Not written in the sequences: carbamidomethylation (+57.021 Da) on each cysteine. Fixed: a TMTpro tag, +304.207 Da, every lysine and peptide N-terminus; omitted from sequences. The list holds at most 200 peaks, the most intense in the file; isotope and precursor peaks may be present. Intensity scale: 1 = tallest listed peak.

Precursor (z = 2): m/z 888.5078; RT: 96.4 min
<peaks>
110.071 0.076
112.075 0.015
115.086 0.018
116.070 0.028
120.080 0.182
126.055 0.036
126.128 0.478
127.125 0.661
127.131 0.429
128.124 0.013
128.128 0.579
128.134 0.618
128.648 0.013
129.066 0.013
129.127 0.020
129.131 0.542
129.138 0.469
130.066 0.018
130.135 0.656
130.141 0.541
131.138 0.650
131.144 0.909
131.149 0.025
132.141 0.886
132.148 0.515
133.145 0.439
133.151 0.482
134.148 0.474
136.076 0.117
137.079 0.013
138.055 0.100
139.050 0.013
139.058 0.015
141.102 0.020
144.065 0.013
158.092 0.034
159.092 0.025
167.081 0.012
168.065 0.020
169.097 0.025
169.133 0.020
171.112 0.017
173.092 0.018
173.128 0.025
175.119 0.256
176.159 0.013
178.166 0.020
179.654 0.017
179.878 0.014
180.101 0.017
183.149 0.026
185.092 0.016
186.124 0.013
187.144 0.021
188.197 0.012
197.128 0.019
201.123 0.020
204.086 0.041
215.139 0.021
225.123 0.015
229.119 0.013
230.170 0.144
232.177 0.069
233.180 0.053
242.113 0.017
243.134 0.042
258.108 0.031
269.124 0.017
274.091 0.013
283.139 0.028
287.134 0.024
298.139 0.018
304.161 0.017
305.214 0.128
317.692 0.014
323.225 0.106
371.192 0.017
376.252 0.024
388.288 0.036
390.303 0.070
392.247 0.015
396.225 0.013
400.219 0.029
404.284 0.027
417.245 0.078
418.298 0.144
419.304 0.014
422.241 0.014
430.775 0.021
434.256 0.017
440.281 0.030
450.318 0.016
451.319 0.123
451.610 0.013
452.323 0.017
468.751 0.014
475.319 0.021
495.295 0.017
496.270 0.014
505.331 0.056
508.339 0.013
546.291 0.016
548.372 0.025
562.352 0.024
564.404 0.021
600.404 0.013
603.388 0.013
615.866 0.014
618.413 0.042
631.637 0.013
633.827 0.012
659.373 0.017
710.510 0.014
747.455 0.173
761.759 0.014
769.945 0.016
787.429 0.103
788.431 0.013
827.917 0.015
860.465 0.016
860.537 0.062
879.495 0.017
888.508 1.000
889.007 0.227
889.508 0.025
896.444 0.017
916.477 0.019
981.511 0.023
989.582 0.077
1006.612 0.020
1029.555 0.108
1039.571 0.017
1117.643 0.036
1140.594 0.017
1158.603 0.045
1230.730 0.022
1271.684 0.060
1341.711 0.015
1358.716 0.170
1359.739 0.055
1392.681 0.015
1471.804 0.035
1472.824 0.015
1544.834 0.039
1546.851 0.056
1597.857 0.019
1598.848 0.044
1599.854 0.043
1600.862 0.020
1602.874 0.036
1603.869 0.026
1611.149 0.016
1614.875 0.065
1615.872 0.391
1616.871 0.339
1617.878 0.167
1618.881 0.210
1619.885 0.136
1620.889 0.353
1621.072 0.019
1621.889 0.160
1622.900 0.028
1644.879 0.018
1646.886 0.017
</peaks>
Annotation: 126.128 reporter ion, 127.125 reporter ion, 127.131 reporter ion, 128.124 reporter ion, 128.128 reporter ion, 128.134 reporter ion, 129.127 reporter ion, 129.131 reporter ion, 129.138 reporter ion, 130.135 reporter ion, 130.141 reporter ion, 131.138 reporter ion, 131.144 reporter ion, 131.149 reporter ion, 132.141 reporter ion, 132.148 reporter ion, 133.145 reporter ion, 133.151 reporter ion, 134.148 reporter ion, 158.092 y1-17, 175.119 y1, 287.134 y2-17, 304.161 y2, 305.214 whole tag, 371.192 IEQ internal, 390.303 a1, 400.219 y3-17, 417.245 y3, 418.298 b1, 419.304 b1 13C, 505.331 b2, 546.291 y4, 600.404 b3-18, 618.413 b3, 659.373 y5, 747.455 b4, 787.429 y6, 788.431 y6 13C, 860.537 b5, 879.495 p-18^2+, 888.508 p^2+, 889.007 p^2+ 13C, 889.508 p^2+ 13C2, 916.477 y7, 989.582 b6, 1029.555 y8, 1117.643 b7, 1140.594 y9-18, 1158.603 y9, 1230.730 b8, 1271.684 y10, 1358.716 y11
Likeliest peptide: LSLEIEQLELQ(deam)R (99%)
PTMs: deamidation on Q11 | Formula: C72[13C]7H135N17[15N]2O26 | Calculated mass: 1775.0001 Da | Precursor mass error: +0.5 ppm | Bonds covered: 11 of 11 | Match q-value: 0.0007

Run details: Origin (species): Homo sapiens. The enzyme used for digestion was trypsin. Note that the data were acquired on Orbitrap Exploris 480 with HCD fragmentation.